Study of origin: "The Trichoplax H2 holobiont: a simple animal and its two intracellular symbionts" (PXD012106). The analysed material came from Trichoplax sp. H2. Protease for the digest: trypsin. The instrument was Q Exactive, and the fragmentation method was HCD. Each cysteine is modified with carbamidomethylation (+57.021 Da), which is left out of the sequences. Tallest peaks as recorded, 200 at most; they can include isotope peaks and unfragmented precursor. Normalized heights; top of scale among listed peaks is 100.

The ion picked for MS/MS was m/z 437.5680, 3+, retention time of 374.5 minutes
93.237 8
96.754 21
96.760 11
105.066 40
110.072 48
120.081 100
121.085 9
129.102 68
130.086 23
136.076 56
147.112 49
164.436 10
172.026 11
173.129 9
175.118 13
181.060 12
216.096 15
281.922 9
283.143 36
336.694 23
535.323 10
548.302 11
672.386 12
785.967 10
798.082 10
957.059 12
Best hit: SQFYLHQFLK
Posterior probability: 90%
Lower-ranked matches: none in contention
PTMs: none
Theoretical neutral mass: 1309.6819 Da
Mass error: +0.2 ppm
Share of listed intensity explained: 67%
Protein match: Glycosyl hydrolase family 13 catalytic domain-containing protein (TRIADDRAFT_52838, B3RKN9)
Position in protein: 246-255
Precursor neutral mass: 1309.682 Da
Identified fragments:
mz,ion
120.081,imm. F
129.102,y1-H2O
136.076,imm. Y
147.112,y1
110.072,imm. H
130.086,y1-NH3
336.694,y5²⁺
216.096,b2
672.386,y5
548.302,y8²⁺
535.323,y4
121.085,imm. F 13C